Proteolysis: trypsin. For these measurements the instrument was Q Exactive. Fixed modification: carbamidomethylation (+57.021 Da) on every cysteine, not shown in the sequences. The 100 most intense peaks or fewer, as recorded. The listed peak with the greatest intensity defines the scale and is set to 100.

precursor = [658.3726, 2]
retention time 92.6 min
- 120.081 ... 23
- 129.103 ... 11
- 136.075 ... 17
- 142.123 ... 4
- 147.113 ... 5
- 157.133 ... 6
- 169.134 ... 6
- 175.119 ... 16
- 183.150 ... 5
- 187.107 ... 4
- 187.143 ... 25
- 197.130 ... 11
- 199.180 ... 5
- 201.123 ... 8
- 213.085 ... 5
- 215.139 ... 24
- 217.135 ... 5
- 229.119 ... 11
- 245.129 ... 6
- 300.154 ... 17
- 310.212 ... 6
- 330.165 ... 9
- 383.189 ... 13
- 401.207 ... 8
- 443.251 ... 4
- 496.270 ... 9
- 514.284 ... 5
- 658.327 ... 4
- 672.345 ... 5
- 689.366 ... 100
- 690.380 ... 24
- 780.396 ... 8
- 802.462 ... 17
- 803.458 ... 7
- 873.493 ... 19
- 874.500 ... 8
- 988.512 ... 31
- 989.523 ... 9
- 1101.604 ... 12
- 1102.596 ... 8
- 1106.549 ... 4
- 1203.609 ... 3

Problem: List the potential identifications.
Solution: LTIDALPFQAAR, confident

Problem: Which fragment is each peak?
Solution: 120.081 imm(F); 175.119 y(1)+; 187.143 a(2)+; 197.130 b(2)-H2O+; 201.123 internal-ID-CO; 215.139 b(2)+; 217.135 internal-PF-CO; 229.119 internal-ID; 245.129 internal-PF; 300.154 internal-IDA; 310.212 b(3)-H2O+; 330.165 internal-TID; 443.251 b(4)+; 496.270 b(5)-H2O+; 514.284 b(5)+; 672.345 y(6)-NH3+; 689.366 y(6)+; 802.462 y(7)+; 873.493 y(8)+; 874.500 y(8)+ isotope; 988.512 y(9)+; 989.523 y(9)+ isotope; 1101.604 y(10)+

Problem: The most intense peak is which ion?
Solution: The identity of the m/z 689.366 peak is y(6)+: the last 6 residues (PFQAAR), charge 1+.

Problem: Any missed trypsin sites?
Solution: None present.

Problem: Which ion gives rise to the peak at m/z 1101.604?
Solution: The identity of the m/z 1101.604 peak is y(10)+: the last 10 residues (IDALPFQAAR), charge 1+.

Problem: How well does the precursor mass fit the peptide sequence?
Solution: Taking 658.3721 as the calculated m/z, the error equals +0.8 ppm.